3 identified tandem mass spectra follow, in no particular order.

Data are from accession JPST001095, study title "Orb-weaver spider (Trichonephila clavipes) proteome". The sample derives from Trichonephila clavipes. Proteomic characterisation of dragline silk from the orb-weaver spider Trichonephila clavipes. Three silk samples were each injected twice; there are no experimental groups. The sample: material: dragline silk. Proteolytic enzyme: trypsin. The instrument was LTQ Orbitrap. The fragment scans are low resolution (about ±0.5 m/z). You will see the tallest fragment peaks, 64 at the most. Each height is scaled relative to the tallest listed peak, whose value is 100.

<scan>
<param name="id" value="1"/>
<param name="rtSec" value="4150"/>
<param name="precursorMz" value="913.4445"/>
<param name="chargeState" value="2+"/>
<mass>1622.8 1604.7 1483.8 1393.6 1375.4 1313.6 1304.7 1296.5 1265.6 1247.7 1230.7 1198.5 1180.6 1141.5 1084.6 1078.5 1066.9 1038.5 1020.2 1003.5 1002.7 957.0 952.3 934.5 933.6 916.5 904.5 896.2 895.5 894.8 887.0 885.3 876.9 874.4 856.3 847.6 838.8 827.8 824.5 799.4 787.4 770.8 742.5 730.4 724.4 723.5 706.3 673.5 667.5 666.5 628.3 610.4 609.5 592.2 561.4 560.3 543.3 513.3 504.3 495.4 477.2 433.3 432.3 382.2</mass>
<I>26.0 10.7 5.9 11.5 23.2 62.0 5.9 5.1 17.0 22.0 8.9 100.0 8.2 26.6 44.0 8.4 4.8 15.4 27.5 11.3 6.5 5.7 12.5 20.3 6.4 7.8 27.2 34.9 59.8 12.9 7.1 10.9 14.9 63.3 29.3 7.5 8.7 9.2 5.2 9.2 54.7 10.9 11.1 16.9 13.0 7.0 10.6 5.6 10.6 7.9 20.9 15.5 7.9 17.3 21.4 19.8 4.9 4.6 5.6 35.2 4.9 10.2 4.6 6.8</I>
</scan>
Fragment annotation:
432.3  y5
560.3  y7 +GA
673.5  y8 +L
730.4  y9 +G
787.4  y10 +G
874.4  y11 +S
1084.6  y13 +PL
1141.5  y14 +G
1198.5  y15 +G
1313.6  y16 +N[Deamidated]
1483.8  y18 +GL
799.4  y20²⁺ +GG
827.8  y21²⁺ +G
513.3  b8
628.3  b9 +N[Deamidated]
952.3  b13
1622.8  b22
1180.6  y15-H2O
1296.5  y16-NH3
847.6  y22-H2O²⁺
382.2  b7-H2O
495.4  b8-H2O
610.4  b9-H2O
724.4  b11-H2O
934.5  b13-H2O
1078.5  b15-H2O
1604.7  b22-H2O
742.5  y18²⁺ or b11
904.5  parent-H2O²⁺
Sequences that fit:
1) GGGGGGGLN[Deamidated]GGPLSGGLGAGGNGK	99%
Mods: deamidation on N9 | Cleavages seen: 14 of 23

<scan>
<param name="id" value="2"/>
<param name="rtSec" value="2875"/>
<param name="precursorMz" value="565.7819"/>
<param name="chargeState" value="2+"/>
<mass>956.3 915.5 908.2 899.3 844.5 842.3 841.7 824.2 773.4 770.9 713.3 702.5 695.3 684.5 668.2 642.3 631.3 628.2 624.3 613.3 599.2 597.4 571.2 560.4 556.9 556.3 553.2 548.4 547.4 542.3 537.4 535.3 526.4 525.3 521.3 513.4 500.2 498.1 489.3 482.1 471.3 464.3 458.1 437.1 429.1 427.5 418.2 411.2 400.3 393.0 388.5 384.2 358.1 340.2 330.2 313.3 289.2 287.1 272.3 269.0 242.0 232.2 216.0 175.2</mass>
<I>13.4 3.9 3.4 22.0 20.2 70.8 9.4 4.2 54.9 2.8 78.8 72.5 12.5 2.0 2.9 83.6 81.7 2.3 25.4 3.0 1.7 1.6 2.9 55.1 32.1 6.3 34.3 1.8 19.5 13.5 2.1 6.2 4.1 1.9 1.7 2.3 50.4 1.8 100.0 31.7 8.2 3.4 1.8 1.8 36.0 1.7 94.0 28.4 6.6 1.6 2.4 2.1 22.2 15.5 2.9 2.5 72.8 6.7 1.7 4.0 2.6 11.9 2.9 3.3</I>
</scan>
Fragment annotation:
175.2  y1 +R
232.2  y2 +G
289.2  y3 +G
418.2  y4 +E
489.3  y5 +A
560.4  y6 +A
631.3  y7 +A
702.5  y8 +A
773.4  y9 +A
844.5  y10 +A
915.5  y11 +A
216.0  b3 +SGA
287.1  b4 +A
358.1  b5 +A
429.1  b6 +A
500.2  b7 +A
571.2  b8 +A
642.3  b9 +A
713.3  b10 +A
842.3  b11 +E
899.3  b12 +G
956.3  b13 +G
400.3  y4-H2O
471.3  y5-H2O
542.3  y6-H2O
613.3  y7-H2O
269.0  b4-H2O
340.2  b5-H2O
411.2  b6-H2O
553.2  b8-H2O
624.3  b9-H2O
695.3  b10-H2O
824.2  b11-H2O
330.2  a5
556.9  parent-H2O²⁺
Sequences that fit:
1) SGAAAAAAAAEGGR	99%
Mods: none | Cleavages seen: 11 of 13

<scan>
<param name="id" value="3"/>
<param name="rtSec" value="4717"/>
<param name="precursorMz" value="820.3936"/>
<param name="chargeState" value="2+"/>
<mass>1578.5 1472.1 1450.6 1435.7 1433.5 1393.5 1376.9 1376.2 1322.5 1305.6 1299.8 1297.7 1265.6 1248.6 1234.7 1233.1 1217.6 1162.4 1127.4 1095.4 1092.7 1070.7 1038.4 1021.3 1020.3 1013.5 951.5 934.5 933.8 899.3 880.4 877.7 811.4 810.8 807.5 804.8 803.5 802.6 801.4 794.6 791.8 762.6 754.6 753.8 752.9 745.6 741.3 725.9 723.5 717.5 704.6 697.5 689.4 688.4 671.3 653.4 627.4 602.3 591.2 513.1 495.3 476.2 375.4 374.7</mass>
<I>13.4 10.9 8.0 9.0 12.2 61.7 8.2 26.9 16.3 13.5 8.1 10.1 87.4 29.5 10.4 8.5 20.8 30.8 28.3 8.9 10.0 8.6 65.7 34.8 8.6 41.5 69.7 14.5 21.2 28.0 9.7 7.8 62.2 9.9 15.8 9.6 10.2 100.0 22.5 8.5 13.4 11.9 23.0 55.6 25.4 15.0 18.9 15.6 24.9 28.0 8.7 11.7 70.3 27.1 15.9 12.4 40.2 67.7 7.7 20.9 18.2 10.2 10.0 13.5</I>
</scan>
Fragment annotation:
375.4  y5
602.3  y8 +GGL
689.4  y9 +S
802.6  y10 +L
899.3  y11 +P
1013.5  y13 +GG
1127.4  y14 +N
1297.7  y16 +GL
513.1  b8
627.4  b9 +N
741.3  b11 +GG
951.5  b13 +PL
1038.4  b14 +S
1095.4  b15 +G
1265.6  b17 +GL
1322.5  b18 +G
1393.5  b19 +A
671.3  y9-H2O
495.3  b8-H2O
934.5  b13-NH3
1248.6  b17-NH3
1305.6  b18-NH3
1433.5  b20-NH3
811.4  parent-H2O²⁺
803.5  y10 13C
Sequences that fit:
1) GGGGGGGLNGGPLSGGLGAGGN	99%
Mods: none | Cleavages seen: 11 of 21